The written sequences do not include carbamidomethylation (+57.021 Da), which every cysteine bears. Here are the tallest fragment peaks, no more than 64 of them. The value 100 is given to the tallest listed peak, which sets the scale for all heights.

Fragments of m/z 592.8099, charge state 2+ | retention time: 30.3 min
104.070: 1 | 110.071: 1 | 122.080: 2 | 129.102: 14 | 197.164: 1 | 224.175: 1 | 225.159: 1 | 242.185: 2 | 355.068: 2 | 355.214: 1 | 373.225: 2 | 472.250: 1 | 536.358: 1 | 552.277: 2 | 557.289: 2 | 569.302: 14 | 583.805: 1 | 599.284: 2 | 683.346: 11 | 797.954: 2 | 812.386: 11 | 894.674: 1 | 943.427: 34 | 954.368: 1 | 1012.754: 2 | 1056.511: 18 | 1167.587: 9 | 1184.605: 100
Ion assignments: {"b(2)-H2O": 224.18, "b(2)-NH3": 225.16, "b(2)": 242.19, "b(3)-H2O": 355.21, "b(3)": 373.23, "y(4)": 472.25, "y(5)-NH3": 552.28, "y(5)": 569.30, "precursor-H2O 2+": 583.81, "b(5)-NH3": 599.28, "y(6)": 683.35, "y(7)": 812.39, "y(8)": 943.43, "y(9)": 1056.51, "precursor": 1184.61}
Plausible peptides:
1) KLMENPPREA, very strong, 99%
Monoisotopic mass: 1183.6019 Da
Cleavages seen: 6 of 9
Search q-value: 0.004
Protein: Thyrotroph embryonic factor (TEF, Q10587)
Measured neutral mass: 1183.605 Da
Order not fixed by the main ion series: P7-A10

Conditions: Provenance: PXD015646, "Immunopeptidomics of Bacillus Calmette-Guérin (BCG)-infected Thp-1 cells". The study looks for mycobacterial peptides presented by HLA molecules on THP-1 macrophages infected with BCG, to find new tuberculosis vaccine antigens. HLA class I (W6/32) peptides were eluted from infected cells under several conditions (live or heat-killed BCG, with or without IFN-gamma plus anti-IL10, harvested at 1 or 7 days). Each sample was split into two HPLC fraction pools. The sample: organism: Homo sapiens infected with Mycobacterium bovis BCG; strain: THP-1; material: macrophage-like cells (PMA-differentiated); treatment: infection with BCG-GFP; extract: HLA class I-bound peptides (W6/32 immunoprecipitation); fraction: pooled odd HPLC fractions. No digest: the peptides were measured without adding a protease. Data acquired on Orbitrap Fusion Lumos.